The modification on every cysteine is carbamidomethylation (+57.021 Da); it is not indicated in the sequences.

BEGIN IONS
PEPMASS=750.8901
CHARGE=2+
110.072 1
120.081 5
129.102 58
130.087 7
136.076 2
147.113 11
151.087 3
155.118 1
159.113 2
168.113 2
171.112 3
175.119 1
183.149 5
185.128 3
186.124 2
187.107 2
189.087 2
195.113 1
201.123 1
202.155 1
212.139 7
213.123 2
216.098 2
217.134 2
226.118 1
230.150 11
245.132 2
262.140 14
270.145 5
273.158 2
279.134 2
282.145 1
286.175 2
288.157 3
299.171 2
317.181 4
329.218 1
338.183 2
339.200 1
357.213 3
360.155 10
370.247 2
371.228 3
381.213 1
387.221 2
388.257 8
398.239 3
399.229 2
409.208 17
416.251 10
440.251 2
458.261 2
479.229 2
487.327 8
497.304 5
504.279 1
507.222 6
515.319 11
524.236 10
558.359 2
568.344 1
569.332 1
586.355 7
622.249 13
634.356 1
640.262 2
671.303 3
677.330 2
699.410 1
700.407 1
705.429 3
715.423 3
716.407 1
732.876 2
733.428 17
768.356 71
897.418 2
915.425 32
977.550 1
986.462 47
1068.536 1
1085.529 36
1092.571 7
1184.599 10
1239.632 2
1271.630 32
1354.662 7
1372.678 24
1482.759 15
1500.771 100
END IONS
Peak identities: 147.11: y1, 262.14: y2, 409.21: y3, 524.24: y4, 671.30: y5, 768.36: y6, 915.43: y7, 986.46: y8, 1085.53: y9, 1184.60: y10, 1271.63: y11, 1372.68: y12, 230.15: b2, 317.18: b3, 416.25: b4, 515.32: b5, 586.36: b6, 733.43: b7, 977.55: b9, 1092.57: b10, 1239.63: b11, 1354.66: b12, 129.10: y1-H2O, 130.09: y1-NH3, 897.42: y7-H2O, 212.14: b2-H2O, 213.12: b2-NH3, 299.17: b3-H2O, 398.24: b4-H2O, 497.30: b5-H2O, 568.34: b6-H2O, 569.33: b6-NH3, 202.16: a2, 388.26: a4, 487.33: a5, 558.36: a6, 705.43: a7, 1500.77: precursor, 159.11: int. SV-CO, 171.11: int. VA, 187.11: int. SV, 189.09: int. TS, 270.15: int. TSV-H2O, 286.18: int. SVV, 288.16: int. TSV, 357.21: int. SVVA, 360.16: int. PFD, 387.22: int. TSVV, 507.22: int. FPFD, 622.25: int. PFDFD, 120.08: immonium F
Leading candidate: KTSVVAFPFDFDK
Reliability: confident
Not ruled out: none found
Mods: none | Precursor mass error: -0.3 ppm | Bonds covered: 12 of 12 | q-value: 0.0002

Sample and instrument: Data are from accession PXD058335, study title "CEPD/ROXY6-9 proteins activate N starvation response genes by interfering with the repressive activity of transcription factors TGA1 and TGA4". Material from Arabidopsis thaliana was analysed. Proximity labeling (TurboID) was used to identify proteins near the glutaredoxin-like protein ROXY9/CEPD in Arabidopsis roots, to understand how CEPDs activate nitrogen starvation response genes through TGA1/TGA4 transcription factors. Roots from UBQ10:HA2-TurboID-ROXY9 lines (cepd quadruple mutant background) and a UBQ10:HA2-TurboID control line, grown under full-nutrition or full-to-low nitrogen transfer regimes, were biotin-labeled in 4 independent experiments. Sample details: strain: Col-0; material: root; treatment: biotin 150 µM, 1 h; extract: streptavidin pull-down of biotinylated proteins. The enzyme used for digestion was trypsin. The instrument was Q Exactive HF. Charge deconvolution was applied to those fragments whose charge was readable.